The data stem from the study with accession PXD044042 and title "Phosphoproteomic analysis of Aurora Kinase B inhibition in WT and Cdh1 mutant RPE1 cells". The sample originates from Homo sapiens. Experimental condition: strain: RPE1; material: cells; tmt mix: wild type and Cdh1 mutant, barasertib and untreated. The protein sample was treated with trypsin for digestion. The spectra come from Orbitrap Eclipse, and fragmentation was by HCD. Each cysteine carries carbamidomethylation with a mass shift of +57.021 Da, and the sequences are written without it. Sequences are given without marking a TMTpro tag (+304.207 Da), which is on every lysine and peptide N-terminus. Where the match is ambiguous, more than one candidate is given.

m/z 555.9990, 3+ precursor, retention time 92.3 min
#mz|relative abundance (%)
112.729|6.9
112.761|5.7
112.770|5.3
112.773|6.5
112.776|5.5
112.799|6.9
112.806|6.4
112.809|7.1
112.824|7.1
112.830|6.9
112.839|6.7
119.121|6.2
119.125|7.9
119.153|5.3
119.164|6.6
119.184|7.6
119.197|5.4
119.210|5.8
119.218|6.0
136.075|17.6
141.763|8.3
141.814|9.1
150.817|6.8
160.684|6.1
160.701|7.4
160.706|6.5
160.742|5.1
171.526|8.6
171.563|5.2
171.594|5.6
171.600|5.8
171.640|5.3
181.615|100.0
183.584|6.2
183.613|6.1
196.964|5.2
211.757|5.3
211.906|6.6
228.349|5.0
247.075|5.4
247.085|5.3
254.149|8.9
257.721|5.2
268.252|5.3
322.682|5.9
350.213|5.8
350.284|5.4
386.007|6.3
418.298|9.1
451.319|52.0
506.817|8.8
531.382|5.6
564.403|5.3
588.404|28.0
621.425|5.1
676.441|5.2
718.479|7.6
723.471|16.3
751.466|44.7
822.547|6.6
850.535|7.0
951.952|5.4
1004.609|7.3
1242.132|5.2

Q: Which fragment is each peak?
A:
451.32 y1 +K
564.40 y2 +L
418.30 b1 +L
531.38 b2 +L
588.40 b3 +G
751.47 b4 +Y
850.54 b5 +V
718.48 y4-H3PO4
1004.61 b7-H3PO4
723.47 a4
136.08 imm Y

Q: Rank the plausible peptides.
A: LLGYVAT(ph)LK
Reliability: confident

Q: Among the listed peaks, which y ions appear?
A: y1 and y2.

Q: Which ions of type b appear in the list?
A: b1, b2, b3, b4 and b5.

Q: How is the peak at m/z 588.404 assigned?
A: Peak at m/z 588.404, assigned b3: the first 3 residues (LLG), charge 1+.